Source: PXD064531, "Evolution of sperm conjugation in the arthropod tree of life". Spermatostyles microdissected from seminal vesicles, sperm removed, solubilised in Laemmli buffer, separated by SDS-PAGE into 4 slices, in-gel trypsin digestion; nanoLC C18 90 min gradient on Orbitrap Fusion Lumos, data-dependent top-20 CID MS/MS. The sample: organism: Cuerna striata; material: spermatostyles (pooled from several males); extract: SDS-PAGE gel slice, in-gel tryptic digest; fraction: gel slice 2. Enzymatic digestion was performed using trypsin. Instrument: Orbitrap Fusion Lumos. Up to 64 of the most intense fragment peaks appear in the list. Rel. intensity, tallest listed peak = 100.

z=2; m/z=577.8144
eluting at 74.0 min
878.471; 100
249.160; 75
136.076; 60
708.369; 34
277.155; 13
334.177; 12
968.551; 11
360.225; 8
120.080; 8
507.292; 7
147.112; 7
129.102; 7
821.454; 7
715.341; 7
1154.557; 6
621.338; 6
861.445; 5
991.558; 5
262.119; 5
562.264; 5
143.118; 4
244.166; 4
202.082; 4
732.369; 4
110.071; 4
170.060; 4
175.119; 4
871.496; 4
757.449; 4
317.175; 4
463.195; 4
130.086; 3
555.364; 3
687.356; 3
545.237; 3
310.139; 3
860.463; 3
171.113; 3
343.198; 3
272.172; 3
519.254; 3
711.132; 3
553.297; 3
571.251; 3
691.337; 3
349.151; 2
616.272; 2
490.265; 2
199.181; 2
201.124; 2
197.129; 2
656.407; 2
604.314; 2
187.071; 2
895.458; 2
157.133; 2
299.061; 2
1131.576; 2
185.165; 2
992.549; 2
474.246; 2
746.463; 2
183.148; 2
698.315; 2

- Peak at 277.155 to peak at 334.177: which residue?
  That is a gap of 57.022, so it matches glycine (G) (residue mass 57.021).

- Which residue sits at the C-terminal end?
  Lysine (K).

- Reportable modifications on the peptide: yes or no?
  The answer is no.

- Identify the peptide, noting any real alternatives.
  {"YIGLSNFNVK": "99%"}

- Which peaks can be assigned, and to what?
  120.080 Imm-F; 129.102 y1-H2O; 130.086 y1-NH3; 136.076 Imm-Y; 143.118 int. IG-CO; 147.112 y1; 171.113 int. IG; 201.124 int. LS; 202.082 int. SN; 249.160 a2; 262.119 int. NF; 277.155 b2; 334.177 b3; 343.198 y3-NH3; 349.151 int. SNF; 360.225 y3; 463.195 int. SNFN; 490.265 y4-NH3; 507.292 y4; 604.314 y5-NH3; 621.338 y5; 691.337 y6-NH3; 708.369 y6; 821.454 y7; 860.463 y8-H2O; 861.445 y8-NH3; 878.471 y8; 991.558 y9